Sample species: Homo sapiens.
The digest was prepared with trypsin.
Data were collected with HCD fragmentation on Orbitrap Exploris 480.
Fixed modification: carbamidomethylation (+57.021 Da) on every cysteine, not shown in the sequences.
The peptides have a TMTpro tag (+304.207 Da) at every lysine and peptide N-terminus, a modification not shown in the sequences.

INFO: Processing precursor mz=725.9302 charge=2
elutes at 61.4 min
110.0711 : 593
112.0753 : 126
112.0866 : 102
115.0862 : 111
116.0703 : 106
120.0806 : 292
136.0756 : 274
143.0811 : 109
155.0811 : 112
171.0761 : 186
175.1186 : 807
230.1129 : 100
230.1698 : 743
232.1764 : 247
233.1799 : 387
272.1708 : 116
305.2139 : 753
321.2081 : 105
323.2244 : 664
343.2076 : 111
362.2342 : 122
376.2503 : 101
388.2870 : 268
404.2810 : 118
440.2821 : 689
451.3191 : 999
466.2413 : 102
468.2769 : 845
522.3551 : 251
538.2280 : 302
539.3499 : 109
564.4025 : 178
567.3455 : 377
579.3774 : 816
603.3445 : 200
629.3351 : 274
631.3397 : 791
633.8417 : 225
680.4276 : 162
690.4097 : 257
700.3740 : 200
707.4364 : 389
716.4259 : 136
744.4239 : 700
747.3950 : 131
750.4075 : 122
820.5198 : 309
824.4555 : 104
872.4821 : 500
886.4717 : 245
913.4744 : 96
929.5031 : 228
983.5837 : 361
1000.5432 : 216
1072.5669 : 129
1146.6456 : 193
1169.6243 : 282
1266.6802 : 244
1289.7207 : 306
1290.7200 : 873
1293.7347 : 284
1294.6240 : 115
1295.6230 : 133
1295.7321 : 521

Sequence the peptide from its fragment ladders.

Precursor at m/z 725.9302 and 2+, hence neutral mass 1449.846 Da.

y series, read from the C-terminus, starting from water plus a proton (19.018):
y1 451.3191: +432.3013 = K(+304.21)
y2 522.3551: +71.0360 = A
y3 579.3774: +57.0223 = G
y4 707.4364: +128.0590 = Q
y5 820.5198: +113.0834 = L/I
y6 983.5837: +163.0639 = Y
What is left from the last y ion to MH+: 467.27 = Y with the terminal +304.21

The b-ion series, read from the N-terminus, with a start of 1.007 (one proton):
b1 468.2769: +467.2696 = Y with the terminal +304.21
b2 631.3397: +163.0628 = Y
b3 744.4239: +113.0842 = L/I
b4 872.4821: +128.0582 = Q
b5 929.5031: +57.0210 = G
b6 1000.5432: +71.0401 = A
Gap from the last b ion to MH+ - H2O: 432.30 = K(+304.21)

YYLQGAK matches; calculated mass 1449.848 Da. The ladders do not distinguish L from I.

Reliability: 99%
Fragment matches:
451.3191: y1
522.3551: y2
579.3774: y3
707.4364: y4
820.5198: y5
983.5837: y6
468.2769: b1
631.3397: b2
744.4239: b3
872.4821: b4
929.5031: b5
1000.5432: b6
690.4097: y4-NH3
440.2821: a1
603.3445: a2
716.4259: a3
136.0756: Imm-Y
305.2139: whole tag